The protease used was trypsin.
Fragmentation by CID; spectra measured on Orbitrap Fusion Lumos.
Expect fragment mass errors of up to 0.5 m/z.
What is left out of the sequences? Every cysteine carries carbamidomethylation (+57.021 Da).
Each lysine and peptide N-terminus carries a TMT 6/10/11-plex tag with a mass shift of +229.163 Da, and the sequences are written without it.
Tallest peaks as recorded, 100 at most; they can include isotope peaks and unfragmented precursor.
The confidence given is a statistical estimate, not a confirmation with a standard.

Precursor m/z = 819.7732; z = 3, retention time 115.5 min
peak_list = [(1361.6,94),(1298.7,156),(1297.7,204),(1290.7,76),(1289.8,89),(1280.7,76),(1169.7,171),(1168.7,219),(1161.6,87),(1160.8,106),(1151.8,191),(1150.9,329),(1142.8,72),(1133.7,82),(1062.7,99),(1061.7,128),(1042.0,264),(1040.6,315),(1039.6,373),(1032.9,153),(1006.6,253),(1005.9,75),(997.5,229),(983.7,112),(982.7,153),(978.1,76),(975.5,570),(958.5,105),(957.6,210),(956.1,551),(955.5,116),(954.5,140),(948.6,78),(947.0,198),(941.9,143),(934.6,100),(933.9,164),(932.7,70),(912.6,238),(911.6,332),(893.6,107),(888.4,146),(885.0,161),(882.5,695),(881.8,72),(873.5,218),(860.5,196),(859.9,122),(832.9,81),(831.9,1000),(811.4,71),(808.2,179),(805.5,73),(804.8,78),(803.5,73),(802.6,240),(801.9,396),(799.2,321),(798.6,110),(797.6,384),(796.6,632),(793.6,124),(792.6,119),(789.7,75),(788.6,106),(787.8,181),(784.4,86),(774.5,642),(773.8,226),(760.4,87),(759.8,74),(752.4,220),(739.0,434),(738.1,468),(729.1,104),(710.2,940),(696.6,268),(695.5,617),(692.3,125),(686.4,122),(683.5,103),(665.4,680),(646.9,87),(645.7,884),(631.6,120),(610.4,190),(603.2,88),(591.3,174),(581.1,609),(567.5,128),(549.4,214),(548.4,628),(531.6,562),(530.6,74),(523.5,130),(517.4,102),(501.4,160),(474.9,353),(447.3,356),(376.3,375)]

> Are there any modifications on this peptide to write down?
No reportable modification.

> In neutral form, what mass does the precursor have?
2456.298 Da. Working: subtract the proton mass 1.00728 from the m/z, then multiply by 3.

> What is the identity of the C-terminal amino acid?
Lysine (K).

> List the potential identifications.
RDYGVQLVEEGADTFTAK (confident)

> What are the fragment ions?
376.3 is y1; 447.3 is y2; 548.4 is y3; 695.5 is y4; 796.6 is y5; 911.6 is y6; 982.7 is y7; 1039.6 is y8; 1168.7 is y9; 1297.7 is y10; 501.4 is b2; 948.6 is b6; 474.9 is b6^2; 1061.7 is b7; 531.6 is b7^2; 1160.8 is b8; 581.1 is b8^2; 1289.8 is b9; 645.7 is b9^2; 710.2 is b10^2; 831.9 is b13^2; 1005.9 is b16^2; 1280.7 is y10-NH3; 1142.8 is b8-H2O; 549.4 is y3 isotope; 696.6 is y4 isotope; 797.6 is y5 isotope; 912.6 is y6 isotope; 983.7 is y7 isotope; 1040.6 is y8 isotope; 1062.7 is b7 isotope; 1161.6 is b8 isotope; 1169.7 is y9 isotope; 1290.7 is b9 isotope; 1298.7 is y10 isotope